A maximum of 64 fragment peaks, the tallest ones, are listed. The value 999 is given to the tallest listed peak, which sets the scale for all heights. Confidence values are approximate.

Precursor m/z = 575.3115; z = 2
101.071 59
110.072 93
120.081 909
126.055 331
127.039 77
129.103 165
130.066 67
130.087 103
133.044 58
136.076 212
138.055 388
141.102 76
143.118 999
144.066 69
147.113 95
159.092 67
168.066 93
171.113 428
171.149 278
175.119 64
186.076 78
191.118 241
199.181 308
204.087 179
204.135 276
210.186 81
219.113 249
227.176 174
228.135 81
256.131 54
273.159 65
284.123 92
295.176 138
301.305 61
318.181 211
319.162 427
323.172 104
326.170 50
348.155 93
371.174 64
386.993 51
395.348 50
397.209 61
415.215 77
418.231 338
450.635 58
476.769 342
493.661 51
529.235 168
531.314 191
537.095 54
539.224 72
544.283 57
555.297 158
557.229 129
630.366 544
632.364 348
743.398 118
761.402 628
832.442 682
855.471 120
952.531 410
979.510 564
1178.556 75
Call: AVFAETLVD(cam)K
How sure: leaning
Measured neutral mass: 1148.608 Da
Peak assignments: 147.113 [y1], 319.162 [y2], 418.231 [y3], 531.314 [y4], 632.364 [y5], 761.402 [y6], 832.442 [y7], 979.510 [y8], 171.113 [b2], 318.181 [b3], 129.103 [y1-H2O], 130.087 [y1-NH3], 743.398 [y6-H2O], 143.118 [a2], 191.118 [internal FA-CO], 219.113 [internal FA], 348.155 [internal FAE], 120.081 [imm. F]

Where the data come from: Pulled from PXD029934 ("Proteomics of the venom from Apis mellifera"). The sample derives from Apis mellifera. The protein sample was treated with trypsin for digestion. Instrument | Q Exactive HF-X.